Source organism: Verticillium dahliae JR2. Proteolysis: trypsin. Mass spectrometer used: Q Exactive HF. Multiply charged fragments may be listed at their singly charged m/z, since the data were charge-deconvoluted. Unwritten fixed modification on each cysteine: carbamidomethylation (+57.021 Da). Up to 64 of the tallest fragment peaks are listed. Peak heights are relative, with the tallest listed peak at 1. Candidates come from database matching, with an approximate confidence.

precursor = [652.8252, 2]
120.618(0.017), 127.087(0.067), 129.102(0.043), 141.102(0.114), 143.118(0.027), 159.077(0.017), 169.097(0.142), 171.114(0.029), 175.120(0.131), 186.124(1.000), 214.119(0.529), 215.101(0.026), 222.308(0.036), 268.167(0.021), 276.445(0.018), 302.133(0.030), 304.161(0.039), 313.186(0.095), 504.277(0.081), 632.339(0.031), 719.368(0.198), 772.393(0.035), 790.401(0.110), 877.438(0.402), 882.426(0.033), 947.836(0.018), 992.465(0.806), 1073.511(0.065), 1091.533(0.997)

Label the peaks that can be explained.
  175.120 y1
  304.161 y2
  504.277 y4
  632.339 y5
  719.368 y6
  790.401 y7
  877.438 y8
  992.465 y9
  1091.533 y10
  214.119 b2
  313.186 b3
  772.393 y7-H2O
  1073.511 y10-H2O
  186.124 a2
  159.077 internal SA
  215.101 internal VD
  302.133 internal VDS

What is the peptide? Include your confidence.
- NVVDSASQSLER: 0.99